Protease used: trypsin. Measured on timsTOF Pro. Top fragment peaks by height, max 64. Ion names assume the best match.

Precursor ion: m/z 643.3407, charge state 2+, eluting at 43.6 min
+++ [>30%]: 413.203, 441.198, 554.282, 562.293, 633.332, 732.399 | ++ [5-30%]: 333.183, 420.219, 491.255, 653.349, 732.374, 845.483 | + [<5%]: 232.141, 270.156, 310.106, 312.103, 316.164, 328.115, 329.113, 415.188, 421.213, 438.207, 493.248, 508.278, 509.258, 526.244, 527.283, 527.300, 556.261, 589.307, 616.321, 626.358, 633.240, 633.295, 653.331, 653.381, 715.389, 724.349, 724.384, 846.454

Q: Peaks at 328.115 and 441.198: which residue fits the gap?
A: The spacing of 113.083 matches leucine or isoleucine (L/I), whose residue mass is 113.084.

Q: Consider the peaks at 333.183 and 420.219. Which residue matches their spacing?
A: The gap comes to 87.036. The residue that fits is serine (S), residue mass 87.032.

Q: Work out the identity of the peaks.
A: 232.141: y2+ +GR, 333.183: y3+ +T, 420.219: y4+ +S, 491.255: y5+ +A, 562.293: y6+ +A, 633.332: y7+ +A, 732.399: y8+ +V, 845.483: y9+ +L, 328.115: b3+ +[-17.0265]-QTD, 441.198: b4+ +L, 554.282: b5+ +L, 653.349: b6+ +V, 724.384: b7+ +A, 316.164: y3-NH3+, 310.106: b3-H2O+, 413.203: a4+

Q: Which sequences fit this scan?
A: {"[-17.0265]-QTDLLVAAASTGR": 0.99}

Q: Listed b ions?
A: b3, b4, b5, b6 and b7.

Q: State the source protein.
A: 2-dehydro-3-deoxyphosphooctonate aldolase (kdsA, B8H5A9), residues 133 to 145.